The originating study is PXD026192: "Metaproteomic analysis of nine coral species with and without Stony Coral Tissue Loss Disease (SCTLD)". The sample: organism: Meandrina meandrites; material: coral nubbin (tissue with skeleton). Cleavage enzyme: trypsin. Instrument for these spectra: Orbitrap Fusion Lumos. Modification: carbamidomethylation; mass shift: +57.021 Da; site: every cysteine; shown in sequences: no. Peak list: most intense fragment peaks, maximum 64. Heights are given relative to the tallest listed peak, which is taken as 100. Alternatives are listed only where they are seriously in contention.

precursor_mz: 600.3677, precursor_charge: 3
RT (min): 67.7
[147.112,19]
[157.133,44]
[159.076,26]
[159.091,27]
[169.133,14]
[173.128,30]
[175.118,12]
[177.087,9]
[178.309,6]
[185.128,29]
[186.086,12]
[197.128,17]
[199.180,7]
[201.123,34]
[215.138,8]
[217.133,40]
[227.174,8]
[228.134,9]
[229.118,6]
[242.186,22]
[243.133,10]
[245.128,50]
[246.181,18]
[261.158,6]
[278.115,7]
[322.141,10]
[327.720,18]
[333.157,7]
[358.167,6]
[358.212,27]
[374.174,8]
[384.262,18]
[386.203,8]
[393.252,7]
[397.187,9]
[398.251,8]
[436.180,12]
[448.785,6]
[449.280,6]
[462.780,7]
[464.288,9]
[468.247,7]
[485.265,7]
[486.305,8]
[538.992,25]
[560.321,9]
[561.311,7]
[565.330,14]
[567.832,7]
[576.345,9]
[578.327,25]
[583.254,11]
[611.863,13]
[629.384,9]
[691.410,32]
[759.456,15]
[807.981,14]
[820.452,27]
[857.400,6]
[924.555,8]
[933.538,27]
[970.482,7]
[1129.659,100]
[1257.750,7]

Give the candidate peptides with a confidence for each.
IAPFLKPVLELNAFVK
Probability correct: 99%

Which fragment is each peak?
147.112 (y1) | 157.133 (a2) | 185.128 (b2) | 186.086 (int(NA)) | 197.128 (y3^2+) | 215.138 (int(LE-28)) | 217.133 (int(PF-28)) | 228.134 (int(LN)) | 242.186 (int(LK)) | 243.133 (int(LE)) | 245.128 (int(PF)) | 246.181 (y2) | 261.158 (int(FL)) | 333.157 (int(NAF)) | 358.212 (int(PFL)) | 393.252 (y3) | 464.288 (y4) | 486.305 (int(PFLK)) | 538.992 (y14^3+) | 565.330 (y10^2+) | 578.327 (y5) | 629.384 (y11^2+) | 691.410 (y6) | 759.456 (y13^2+) | 807.981 (y14^2+) | 820.452 (y7) | 933.538 (y8) | 1129.659 (y10) | 1257.750 (y11)